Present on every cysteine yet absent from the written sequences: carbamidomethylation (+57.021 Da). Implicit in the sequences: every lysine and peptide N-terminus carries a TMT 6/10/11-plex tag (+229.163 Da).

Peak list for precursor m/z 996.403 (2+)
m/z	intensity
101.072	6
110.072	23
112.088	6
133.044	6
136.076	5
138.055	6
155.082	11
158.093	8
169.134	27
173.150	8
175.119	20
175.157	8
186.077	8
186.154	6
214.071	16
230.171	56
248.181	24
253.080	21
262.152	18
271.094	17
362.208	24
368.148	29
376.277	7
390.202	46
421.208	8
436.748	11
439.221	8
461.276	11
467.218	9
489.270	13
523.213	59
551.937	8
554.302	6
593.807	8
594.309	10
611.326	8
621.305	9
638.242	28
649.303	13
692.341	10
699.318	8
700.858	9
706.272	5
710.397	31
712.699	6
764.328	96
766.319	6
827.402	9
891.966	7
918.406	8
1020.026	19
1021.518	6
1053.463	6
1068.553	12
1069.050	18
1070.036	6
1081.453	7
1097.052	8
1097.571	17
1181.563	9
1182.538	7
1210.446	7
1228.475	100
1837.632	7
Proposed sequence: CVCDPGYTGDDCGMR (firm)
Molecular formula: C75[13C]4H123N22[15N]O29S4
Monoisotopic mass: 1990.7844 Da
Matched intensity: 50%
Bonds covered: 8 of 14
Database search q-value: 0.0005
From protein: Tenascin-X (TNXB, P22105)
Organism: Homo sapiens
Residues whose order the peaks leave open: P5-G6, Y7-D10, C12-M14
Explained peaks: 112.088 (imm(R-NH3)); 133.044 (imm(C(cam))); 136.076 (imm(Y)); 155.082 (internal PG); 158.093 (y1-NH3); 175.119 (y1); 230.171 (whole tag); 362.208 (a1); 390.202 (b1); 461.276 (a2); 489.270 (b2); 523.213 (y4); 621.305 (a3); 638.242 (y5); 649.303 (b3); 764.328 (b4); 918.406 (b6); 1228.475 (y11)

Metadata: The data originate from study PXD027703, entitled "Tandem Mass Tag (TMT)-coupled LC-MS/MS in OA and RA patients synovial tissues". Sample origin: Homo sapiens. Conditions of this sample: run type: fraction series; material: synovial tissue; mixed groups: rheumatoid arthritis pools and osteoarthritis pools; extract: high pH reversed-phase peptide fraction. Proteins were proteolysed with trypsin. Acquisition: HCD on Q Exactive.